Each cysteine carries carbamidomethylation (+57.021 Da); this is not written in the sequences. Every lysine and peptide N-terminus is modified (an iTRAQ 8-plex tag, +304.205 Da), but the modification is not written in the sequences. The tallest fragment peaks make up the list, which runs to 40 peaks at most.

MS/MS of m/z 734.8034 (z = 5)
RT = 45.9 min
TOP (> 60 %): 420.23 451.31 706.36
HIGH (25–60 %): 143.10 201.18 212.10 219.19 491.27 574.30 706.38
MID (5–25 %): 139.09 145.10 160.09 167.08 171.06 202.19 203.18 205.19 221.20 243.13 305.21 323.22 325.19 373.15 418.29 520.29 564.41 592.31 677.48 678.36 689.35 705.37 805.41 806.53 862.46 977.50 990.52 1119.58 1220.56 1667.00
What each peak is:
* 451.31 = y1 +K
* 564.41 = y2 +L
* 677.48 = y3 +L
* 806.53 = y4 +E
* 420.23 = b1 +D
* 491.27 = b2 +A
* 592.31 = b3 +T
* 706.36 = b4 +N
* 805.41 = b5 +V
* 862.46 = b6 +G
* 977.50 = b7 +D
* 1220.56 = b10 +EGG
* 574.30 = b3-H2O
* 689.35 = b4-NH3
* 305.21 = intact tag
Best hit: DATNVGDEGGFAPNILENKEALELLK, probability 90%
PTMs: only the fixed ones | Chemical formula: C141[13C]21H265N40[15N]3O52 | Monoisotopic mass: 3669.0029 Da | Bonds covered: 12 of 25 | Protein: Alpha-enolase (Eno1, P17182) | Position in protein: 203-228 | Species: Mus musculus | Observed mass: 3668.981 Da

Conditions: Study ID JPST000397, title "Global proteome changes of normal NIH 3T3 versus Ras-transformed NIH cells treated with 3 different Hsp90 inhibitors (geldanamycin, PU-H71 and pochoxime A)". The sample under study is from Mus musculus. Sample conditions: material: cultured fibroblast cells; time: 24 h treatment; medium: DMEM with 10% fetal bovine serum; mixed in run: normal NIH-3T3 and Ras-transformed NIH-3T3 cells treated with vehicle (DMSO), geldanamycin, PU-H71 or pochoxime A. Digestion of the proteins employed trypsin. The instrument in this experiment was TripleTOF 5600.